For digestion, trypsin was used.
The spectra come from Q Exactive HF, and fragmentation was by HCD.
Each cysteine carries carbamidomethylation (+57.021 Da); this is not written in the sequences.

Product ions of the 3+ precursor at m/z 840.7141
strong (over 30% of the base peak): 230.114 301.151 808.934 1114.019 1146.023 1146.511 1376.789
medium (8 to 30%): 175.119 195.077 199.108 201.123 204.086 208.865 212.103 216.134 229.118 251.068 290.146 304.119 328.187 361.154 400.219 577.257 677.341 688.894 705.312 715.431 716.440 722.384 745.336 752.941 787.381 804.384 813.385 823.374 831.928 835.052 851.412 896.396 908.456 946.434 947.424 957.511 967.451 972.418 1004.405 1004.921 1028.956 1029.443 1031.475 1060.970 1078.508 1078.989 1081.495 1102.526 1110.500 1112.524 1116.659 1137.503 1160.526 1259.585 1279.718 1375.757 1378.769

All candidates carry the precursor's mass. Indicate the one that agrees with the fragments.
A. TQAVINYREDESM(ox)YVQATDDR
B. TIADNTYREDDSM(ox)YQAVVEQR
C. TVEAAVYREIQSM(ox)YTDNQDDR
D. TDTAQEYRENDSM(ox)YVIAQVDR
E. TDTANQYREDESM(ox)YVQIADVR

A - TQAVINYREDESM(ox)YVQATDDR. The b and y ions that match come to 12 for A, 1 for B, 4 for C, 2 for D and 1 for E.

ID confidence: confident
Assignments:
- y1+, 175.119
- y2+, 290.146
- y5+, 577.257
- y6+, 705.312
- y7+, 804.384
- y8+, 967.451
- y17++, 1060.970
- y18++, 1110.500
- y19++, 1146.023
- b2+, 230.114
- b3+, 301.151
- b4+, 400.219
- y19-CH4SO++, 1114.019
- y19-NH3++, 1137.503
- b2-H2O+, 212.103